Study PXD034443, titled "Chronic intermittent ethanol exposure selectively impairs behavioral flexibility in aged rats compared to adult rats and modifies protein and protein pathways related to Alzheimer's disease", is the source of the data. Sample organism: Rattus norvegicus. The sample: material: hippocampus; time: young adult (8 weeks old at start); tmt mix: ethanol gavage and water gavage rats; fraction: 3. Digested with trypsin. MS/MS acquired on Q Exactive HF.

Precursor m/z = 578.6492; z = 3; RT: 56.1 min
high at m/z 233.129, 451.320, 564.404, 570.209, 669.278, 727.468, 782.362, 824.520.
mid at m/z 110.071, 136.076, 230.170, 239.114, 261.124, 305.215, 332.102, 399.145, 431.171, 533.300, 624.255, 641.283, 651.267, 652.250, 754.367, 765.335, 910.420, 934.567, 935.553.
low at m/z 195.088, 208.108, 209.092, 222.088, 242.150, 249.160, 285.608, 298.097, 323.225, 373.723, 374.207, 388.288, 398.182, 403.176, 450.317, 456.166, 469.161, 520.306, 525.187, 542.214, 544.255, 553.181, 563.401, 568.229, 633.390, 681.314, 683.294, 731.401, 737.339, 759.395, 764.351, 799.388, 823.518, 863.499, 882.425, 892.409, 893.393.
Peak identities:
m/z 110.07: imm. H
m/z 136.08: imm. Y
m/z 233.13: internal-PY-CO
m/z 239.11: b2+
m/z 242.15: internal-LQ
m/z 261.12: internal-PY
m/z 285.61: b5++
m/z 298.10: internal-HC(+57.02)
m/z 305.22: cleaved tag
m/z 332.10: internal-C(+57.02)GN
m/z 374.21: internal-PYL
m/z 399.15: b3+
m/z 431.17: internal-C(+57.02)GNV
m/z 451.32: y1+
m/z 456.17: b4+
m/z 469.16: internal-HC(+57.02)GN
m/z 542.21: a5+
m/z 553.18: b5-NH3+
m/z 564.40: y2+
m/z 570.21: b5+
m/z 641.28: a6+
m/z 651.27: b6-H2O+
m/z 652.25: b6-NH3+
m/z 669.28: b6+
m/z 727.47: y3+
m/z 754.37: a7+
m/z 764.35: b7-H2O+
m/z 765.34: b7-NH3+
m/z 782.36: b7+
m/z 824.52: y4+
m/z 882.43: a8+
m/z 892.41: b8-H2O+
m/z 893.39: b8-NH3+
m/z 910.42: b8+
m/z 935.55: y5-NH3+
Call: THC(+57.02)GNVLQPYLK(+304.21)
P(correct): 99%
Lower-ranked matches: none close
Mods: carbamidomethylation on C3 and a TMTpro tag on K12
Elemental formula: C71[13C]7H125N19[15N]2O21S
Theoretical neutral mass: 1732.9255 Da
Explained intensity: 86%
Backbone bonds with an ion: 10 of 11
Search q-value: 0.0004
Protein match: Phytanoyl-CoA hydroxylase-interacting protein (Phyhip, Q568Z9)
Protein positions: 154-165
Organism: Rattus norvegicus
Precursor neutral mass: 1732.926 Da